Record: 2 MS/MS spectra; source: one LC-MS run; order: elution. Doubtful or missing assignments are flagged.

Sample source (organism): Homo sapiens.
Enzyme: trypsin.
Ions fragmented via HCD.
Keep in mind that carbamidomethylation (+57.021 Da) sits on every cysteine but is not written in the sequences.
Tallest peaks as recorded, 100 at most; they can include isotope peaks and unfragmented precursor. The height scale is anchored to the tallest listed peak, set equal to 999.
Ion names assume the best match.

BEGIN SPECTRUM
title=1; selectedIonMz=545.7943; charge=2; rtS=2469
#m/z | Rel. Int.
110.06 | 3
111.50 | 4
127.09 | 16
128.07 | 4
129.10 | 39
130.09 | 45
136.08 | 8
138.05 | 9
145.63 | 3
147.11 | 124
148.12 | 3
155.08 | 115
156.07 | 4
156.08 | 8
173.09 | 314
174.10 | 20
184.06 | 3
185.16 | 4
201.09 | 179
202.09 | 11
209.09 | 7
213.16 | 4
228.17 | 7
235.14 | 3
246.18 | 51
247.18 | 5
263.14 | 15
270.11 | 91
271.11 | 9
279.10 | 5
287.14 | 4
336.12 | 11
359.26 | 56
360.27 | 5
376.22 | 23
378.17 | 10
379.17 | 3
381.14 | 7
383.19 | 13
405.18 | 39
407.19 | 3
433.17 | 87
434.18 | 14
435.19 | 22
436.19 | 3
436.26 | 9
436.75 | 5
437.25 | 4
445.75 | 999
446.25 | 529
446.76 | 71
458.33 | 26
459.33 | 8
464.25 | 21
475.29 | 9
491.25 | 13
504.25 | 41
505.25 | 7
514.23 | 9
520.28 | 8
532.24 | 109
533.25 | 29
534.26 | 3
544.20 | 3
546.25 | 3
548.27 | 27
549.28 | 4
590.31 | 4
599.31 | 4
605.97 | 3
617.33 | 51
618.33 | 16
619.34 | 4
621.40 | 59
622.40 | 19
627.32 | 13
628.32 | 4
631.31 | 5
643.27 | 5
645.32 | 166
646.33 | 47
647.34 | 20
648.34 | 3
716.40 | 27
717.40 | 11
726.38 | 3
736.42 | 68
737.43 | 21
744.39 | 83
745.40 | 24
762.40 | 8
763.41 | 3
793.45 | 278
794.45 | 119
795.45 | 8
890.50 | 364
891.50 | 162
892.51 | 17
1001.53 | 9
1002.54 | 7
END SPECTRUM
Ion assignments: y1 +K = 147.11, y2 +V = 246.18, y3 +L = 359.26, y4 +V = 458.33, y5 +Y = 621.40, y6 +D = 736.42, y7 +G = 793.45, y8 +P = 890.50, y8^2 = 445.75, b2 +AQ[Deamidated] = 201.09, y1-H2O = 129.10, y1-NH3 = 130.09, y2-H2O = 228.17, y8-H2O^2 = 436.75, y9-H2O = 1001.53, b2-NH3 = 184.06, a2 = 173.09, PG-CO internal = 127.09, PG internal = 155.08, VL-CO internal = 185.16, VL internal = 213.16, YV-CO internal = 235.14, YV internal = 263.14, PGD internal = 270.11, DY internal = 279.10, GDY internal = 336.12, YVL internal = 376.22, DYV internal = 378.17, PGDY internal = 433.17, GDYV internal = 435.19, YVLV internal = 475.29, DYVL internal = 491.25, PGDYV internal = 532.24, PGDYVL internal = 645.32, immonium Y = 136.08, y1 isotope = 148.12, PG internal isotope = 156.08, a2 isotope = 174.10, b2 isotope = 202.09, y2 isotope = 247.18, PGD internal isotope = 271.11, y3 isotope = 360.27, DYV internal isotope = 379.17, PGDY internal isotope = 434.18, GDYV internal isotope = 436.19, y8-H2O^2 isotope = 437.25, y8^2 isotope = 446.25, y8^2 2nd isotope = 446.76, y4 isotope = 459.33, PGDYV internal isotope = 533.25, y5 isotope = 622.40, PGDYVL internal isotope = 646.33, y6 isotope = 737.43, y7 isotope = 794.45, y7 2nd isotope = 795.45, y8 isotope = 891.50, y8 2nd isotope = 892.51, y9-H2O isotope = 1002.54
Candidates, best first:
  AQ[Deamidated]PGDYVLVK (99%)
Elemental formula: C50H79N11O16; Calculated monoisotopic mass: 1089.5706 Da; Species: Homo sapiens

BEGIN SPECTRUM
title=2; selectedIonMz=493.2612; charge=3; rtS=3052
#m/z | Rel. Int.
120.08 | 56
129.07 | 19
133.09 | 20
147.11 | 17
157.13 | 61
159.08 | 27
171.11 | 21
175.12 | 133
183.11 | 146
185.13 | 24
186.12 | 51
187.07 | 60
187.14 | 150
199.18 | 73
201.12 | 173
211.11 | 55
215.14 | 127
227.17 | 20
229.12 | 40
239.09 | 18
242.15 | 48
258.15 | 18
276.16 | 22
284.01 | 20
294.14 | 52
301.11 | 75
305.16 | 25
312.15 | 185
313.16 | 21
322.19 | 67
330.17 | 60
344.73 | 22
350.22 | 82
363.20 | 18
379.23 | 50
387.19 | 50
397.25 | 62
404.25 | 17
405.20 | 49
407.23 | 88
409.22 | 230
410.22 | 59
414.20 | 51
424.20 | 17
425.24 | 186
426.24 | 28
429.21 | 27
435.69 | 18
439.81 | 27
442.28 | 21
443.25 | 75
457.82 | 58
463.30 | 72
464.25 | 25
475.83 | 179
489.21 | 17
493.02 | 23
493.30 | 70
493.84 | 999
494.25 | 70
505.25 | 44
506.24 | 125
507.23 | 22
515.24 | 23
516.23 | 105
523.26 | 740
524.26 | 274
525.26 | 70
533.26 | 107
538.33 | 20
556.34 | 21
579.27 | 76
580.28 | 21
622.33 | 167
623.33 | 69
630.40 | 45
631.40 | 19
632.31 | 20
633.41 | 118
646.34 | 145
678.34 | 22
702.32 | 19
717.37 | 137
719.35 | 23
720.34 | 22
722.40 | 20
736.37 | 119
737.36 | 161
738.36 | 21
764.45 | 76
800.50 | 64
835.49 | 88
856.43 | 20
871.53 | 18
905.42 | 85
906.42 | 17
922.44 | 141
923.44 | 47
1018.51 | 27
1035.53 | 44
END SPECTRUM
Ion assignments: y1 +R = 175.12, y2 +F = 322.19, y3 +S = 409.22, y4 +N = 523.26, y5 +V = 622.33, y6 +N[Deamidated] = 737.36, y8 +GQ = 922.44, y9 +L = 1035.53, b2 +EV = 229.12, b3 +T = 330.17, b4 +L = 443.25, b5 +L = 556.34, b8 +GQN[Deamidated] = 856.43, y2-NH3 = 305.16, y4-H2O = 505.25, y4-NH3 = 506.24, y6-H2O = 719.35, y6-NH3 = 720.34, y7-H2O^2 = 424.20, y8-NH3 = 905.42, b2-H2O = 211.11, b3-H2O = 312.15, b4-H2O = 425.24, b5-H2O = 538.33, a2 = 201.12, LG internal = 171.11, TL-CO internal = 187.14, LL-CO internal = 199.18, TL internal = 215.14, LL internal = 227.17, GQN[Deamidated] internal = 301.11, LGQN[Deamidated] internal = 414.20, immonium F = 120.08, b3-H2O isotope = 313.16, y3 isotope = 410.22, b4-H2O isotope = 426.24, y4 isotope = 524.26, y4 2nd isotope = 525.26, y6 isotope = 738.36, y8 isotope = 923.44
Candidates, best first:
  EVTLLGQN[Deamidated]VNSFR (60%)
  EVTLLGQ[Deamidated]NVNSFR (40%)
Species: Homo sapiens
Probable co-eluting peptide: LAGLSAALLR, 2+, precursor 492.81. Ions: b2 = 185.13, b3 = 242.15, y6 = 630.40, y8 = 800.50, y9 = 871.53